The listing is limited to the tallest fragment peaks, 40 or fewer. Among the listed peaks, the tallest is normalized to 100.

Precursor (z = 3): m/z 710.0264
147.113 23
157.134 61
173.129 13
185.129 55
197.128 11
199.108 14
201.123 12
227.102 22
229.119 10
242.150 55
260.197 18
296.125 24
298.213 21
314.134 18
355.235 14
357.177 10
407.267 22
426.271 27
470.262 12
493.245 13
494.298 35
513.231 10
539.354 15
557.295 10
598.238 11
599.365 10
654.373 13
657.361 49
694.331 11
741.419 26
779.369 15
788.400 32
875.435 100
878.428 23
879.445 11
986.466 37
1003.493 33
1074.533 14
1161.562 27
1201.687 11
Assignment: AILQLDSPESAQSMYSFLK [99%]
PTMs: none
Cleavages seen: 15 of 18
Protein match: Zinc finger protein 638 (ZNF638, Q14966)
Position in protein: 1046-1064
Organism: Homo sapiens
Observed mass: 2127.057 Da
Residues whose order the peaks leave open: A1-I2, D6-S7, P8-E9
Fragment matches: y(7) 875.435 | a(2) 157.134 | b(2) 185.129 | int. LQ 242.150 | y(5) 657.361 | y(8)-NH3 986.466 | y(4) 494.298 | y(8) 1003.493 | y(6) 788.400 | b(4) 426.271 | y(10) 1161.562 | b(7) 741.419 | int. SPE-H2O 296.125 | y(1) 147.113 | int. PE 227.102 | y(3) 407.267 | b(3) 298.213 | y(2) 260.197 | int. SPE 314.134 | b(5) 539.354 | y(9) 1074.533 | int. ILQ 355.235 | int. PE-CO 199.108 | y(8)-H2O(2+) 493.245 | int. LD-CO 201.123 | int. LQLD 470.262 | y(12)(2+) 694.331 | int. PESAQ 513.231 | int. QLD 357.177 | int. LD 229.119

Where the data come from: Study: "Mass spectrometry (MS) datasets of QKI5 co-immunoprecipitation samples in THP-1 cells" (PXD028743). The sample was sourced from Homo sapiens. Nuclei isolated by subcellular fractionation, lysed in RIPA buffer, immunoprecipitated with anti-QKI5 or IgG plus protein A beads; eluates run on SDS-PAGE, bands excised, in-gel trypsin digestion, desalting; LC-MS/MS on Q Exactive. Digestion protease: trypsin. The peptide ions were fragmented by HCD; the mass spectrometer was Q Exactive.